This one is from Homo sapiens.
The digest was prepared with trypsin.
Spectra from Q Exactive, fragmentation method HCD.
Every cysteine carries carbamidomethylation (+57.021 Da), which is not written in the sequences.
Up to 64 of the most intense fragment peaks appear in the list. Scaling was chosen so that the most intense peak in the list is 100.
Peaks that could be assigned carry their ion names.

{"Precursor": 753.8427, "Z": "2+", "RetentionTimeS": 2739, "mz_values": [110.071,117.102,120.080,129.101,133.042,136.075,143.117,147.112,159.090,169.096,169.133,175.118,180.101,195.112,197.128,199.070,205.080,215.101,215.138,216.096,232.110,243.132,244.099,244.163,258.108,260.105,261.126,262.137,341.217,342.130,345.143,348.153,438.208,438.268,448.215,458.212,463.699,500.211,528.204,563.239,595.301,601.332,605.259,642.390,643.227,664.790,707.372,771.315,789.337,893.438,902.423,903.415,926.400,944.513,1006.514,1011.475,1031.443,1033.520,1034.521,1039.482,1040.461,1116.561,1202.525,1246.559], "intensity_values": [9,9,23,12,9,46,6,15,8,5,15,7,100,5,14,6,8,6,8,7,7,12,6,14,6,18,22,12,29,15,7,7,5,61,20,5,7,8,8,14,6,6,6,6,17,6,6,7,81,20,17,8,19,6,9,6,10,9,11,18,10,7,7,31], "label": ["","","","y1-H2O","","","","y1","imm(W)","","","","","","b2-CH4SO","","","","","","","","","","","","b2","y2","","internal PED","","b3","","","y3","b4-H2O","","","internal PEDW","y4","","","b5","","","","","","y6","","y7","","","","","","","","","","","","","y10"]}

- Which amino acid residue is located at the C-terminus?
  Lysine (K).

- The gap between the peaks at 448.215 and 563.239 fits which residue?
  Difference 115.024, in line with aspartate (D) (residue mass 115.027).

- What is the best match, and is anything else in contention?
  1. LM[+15.9949]SQELPEDWDK [very high, 99%]

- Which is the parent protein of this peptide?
  Protein disulfide-isomerase (P4HB, P07237), residues 355 to 366.

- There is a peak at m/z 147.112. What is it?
  Peak m/z 147.112 -> y1: the last residue (K), charge 1+.

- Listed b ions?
  b2, b3 and b5.